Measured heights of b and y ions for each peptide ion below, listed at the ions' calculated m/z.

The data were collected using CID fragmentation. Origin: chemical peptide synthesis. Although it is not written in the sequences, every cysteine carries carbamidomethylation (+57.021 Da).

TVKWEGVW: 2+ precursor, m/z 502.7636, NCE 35
201.12 (24) <b2>
205.10 (52) <y1>
304.17 (3) <y2>
329.22 (2) <b3>
361.19 (6) <y3>
400.72 (5) <b7^2+>
452.24 (1) <y7^2+>
490.23 (3) <y4>
515.30 (2) <b4>
644.34 (12) <b5>
676.31 (7) <y5>
701.36 (3) <b6>
800.43 (100) <b7>
804.40 (91) <y6>

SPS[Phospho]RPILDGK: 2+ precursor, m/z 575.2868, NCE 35
185.09 (4) <b2>
204.13 (41) <y2>
303.13 (1) <b5^2+>
319.16 (8) <y3>
352.09 (2) <b3>
359.67 (1) <b6^2+>
399.75 (9) <y7^2+>
416.21 (1) <b7^2+>
432.25 (10) <y4>
483.24 (100) <y8^2+>
502.23 (12) <b9^2+>
508.19 (49) <b4>
531.77 (23) <y9^2+>
545.33 (13) <y5>
642.38 (20) <y6>
718.33 (5) <b6>
798.48 (8) <y7>
831.41 (7) <b7>
946.44 (31) <b8>
965.48 (1) <y8>
1003.46 (4) <b9>

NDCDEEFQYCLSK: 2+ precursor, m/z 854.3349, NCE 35
347.23 (13) <y3>
390.11 (8) <b3>
505.13 (10) <b4>
507.26 (61) <y4>
634.18 (19) <b5>
670.32 (98) <y5>
739.80 (51) <y11^2+>
763.22 (30) <b6>
797.31 (11) <y12^2+>
798.38 (73) <y6>
910.29 (28) <b7>
945.45 (100) <y7>
1038.35 (32) <b8>
1074.49 (61) <y8>
1201.41 (36) <b9>
1203.54 (43) <y9>
1318.56 (33) <y10>
1361.44 (13) <b10>
1474.52 (20) <b11>
1478.59 (14) <y11>
1561.56 (14) <b12>

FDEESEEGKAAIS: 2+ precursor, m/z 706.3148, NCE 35
219.13 (3) <y2>
263.10 (3) <b2>
392.15 (2) <b3>
489.30 (2) <y5>
521.19 (6) <b4>
546.32 (8) <y6>
561.73 (6) <b10^2+>
575.27 (3) <y11^2+>
597.25 (36) <b11^2+>
608.22 (4) <b5>
632.78 (2) <y12^2+>
653.79 (100) <b12^2+>
675.37 (9) <y7>
737.26 (8) <b6>
804.41 (4) <y8>
866.31 (12) <b7>
891.44 (8) <y9>
923.33 (3) <b8>
1020.48 (3) <y10>
1051.42 (6) <b9>
1122.46 (7) <b10>
1149.53 (2) <y11>
1193.50 (46) <b11>
1264.55 (3) <y12>
1306.58 (1) <b12>

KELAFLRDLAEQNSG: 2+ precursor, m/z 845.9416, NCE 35
258.14 (4) <b2>
277.11 (3) <y3>
371.23 (8) <b3>
405.17 (10) <y4>
442.27 (10) <b4>
487.28 (1) <b8^2+>
495.24 (1) <y9^2+>
534.22 (7) <y5>
543.82 (2) <b9^2+>
551.78 (3) <y10^2+>
579.34 (6) <b10^2+>
589.33 (12) <b5>
605.25 (11) <y6>
625.31 (4) <y11^2+>
643.86 (11) <b11^2+>
702.42 (13) <b6>
707.89 (46) <b12^2+>
717.37 (4) <y13^2+>
718.34 (15) <y7>
764.91 (100) <b13^2+>
781.89 (13) <y14^2+>
808.43 (91) <b14^2+>
833.36 (2) <y8>
858.52 (12) <b7>
973.55 (53) <b8>
989.46 (29) <y9>
1086.63 (53) <b9>
1102.55 (24) <y10>
1157.67 (73) <b10>
1249.62 (25) <y11>
1286.71 (65) <b11>
1320.65 (18) <y12>
1414.77 (15) <b12>
1433.74 (17) <y13>
1562.78 (11) <y14>

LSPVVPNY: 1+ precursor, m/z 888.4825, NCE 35
296.12 (5) <y2>
393.18 (100) <y3>
397.24 (4) <b4>
492.25 (10) <y4>
496.31 (51) <b5>
593.37 (2) <b6>
688.37 (75) <y6>
707.41 (12) <b7>
775.40 (4) <y7>

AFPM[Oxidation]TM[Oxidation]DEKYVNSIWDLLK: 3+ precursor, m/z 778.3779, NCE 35
623.76 (4) <b10^2+>
673.29 (11) <b11^2+>
674.39 (11) <y5>
730.32 (7) <b12^2+>
754.41 (11) <y12^2+>
874.50 (7) <y7>
935.97 (7) <y15^2+>
988.55 (15) <y8>
1058.01 (100) <y17^2+>
1094.01 (4) <b18^2+>

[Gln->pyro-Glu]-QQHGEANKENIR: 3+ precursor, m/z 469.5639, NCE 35
175.12 (9) <y1>
240.10 (8) <b2>
266.15 (2) <y4^2+>
288.20 (5) <y2>
330.20 (16) <y5^2+>
374.65 (4) <b7^2+>
377.16 (39) <b3>
387.22 (12) <y6^2+>
402.25 (39) <y3>
422.74 (60) <y7^2+>
434.18 (14) <b4>
438.70 (2) <b8^2+>
487.26 (10) <y8^2+>
503.22 (11) <b9^2+>
515.77 (100) <y9^2+>
531.29 (77) <y4>
560.24 (5) <b10^2+>
563.22 (39) <b5>
584.30 (46) <y10^2+>
616.79 (8) <b11^2+>
634.26 (31) <b6>
659.38 (14) <y5>
748.30 (21) <b7>
773.43 (3) <y6>
876.40 (3) <b8>

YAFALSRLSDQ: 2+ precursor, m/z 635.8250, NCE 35
235.11 (14) <b2>
262.10 (33) <y2>
349.14 (26) <y3>
382.18 (23) <b3>
409.72 (5) <y7^2+>
445.24 (2) <y8^2+>
453.21 (26) <b4>
462.22 (33) <y4>
505.28 (9) <b9^2+>
518.77 (56) <y9^2+>
554.29 (12) <y10^2+>
562.79 (35) <b10^2+>
566.30 (53) <b5>
618.32 (88) <y5>
653.33 (7) <b6>
705.35 (100) <y6>
809.43 (47) <b7>
818.44 (65) <y7>
889.47 (42) <y8>
922.51 (81) <b8>
1009.55 (91) <b9>
1036.54 (28) <y9>
1107.58 (5) <y10>
1124.57 (56) <b10>

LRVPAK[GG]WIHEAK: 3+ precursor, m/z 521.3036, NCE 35
185.13 (1) <b3^2+>
218.15 (29) <y2>
242.63 (4) <y4^2+>
269.18 (2) <b5^2+>
270.19 (13) <b2>
299.17 (3) <y5^2+>
347.19 (13) <y3>
369.26 (18) <b3>
390.25 (25) <b6^2+>
392.21 (11) <y6^2+>
466.31 (12) <b4>
483.29 (74) <b7^2+>
484.25 (73) <y4>
513.28 (21) <y7^2+>
537.35 (23) <b5>
539.83 (16) <b8^2+>
548.80 (2) <y8^2+>
597.34 (60) <y5>
608.36 (30) <b9^2+>
646.86 (11) <y10^2+>
672.88 (100) <b10^2+>
708.40 (56) <b11^2+>
724.91 (15) <y11^2+>
779.49 (16) <b6>
783.41 (44) <y6>
965.57 (5) <b7>
1025.55 (1) <y7>
1078.65 (6) <b8>

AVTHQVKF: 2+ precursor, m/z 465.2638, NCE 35
166.09 (19) <y1>
171.11 (10) <b2>
269.14 (2) <b5^2+>
272.16 (7) <b3>
294.18 (27) <y2>
329.69 (11) <y5^2+>
380.21 (97) <y6^2+>
382.72 (36) <b7^2+>
393.25 (20) <y3>
409.22 (17) <b4>
429.75 (12) <y7^2+>
521.31 (10) <y4>
537.28 (16) <b5>
636.35 (100) <b6>
658.37 (15) <y5>
759.41 (37) <y6>
764.44 (19) <b7>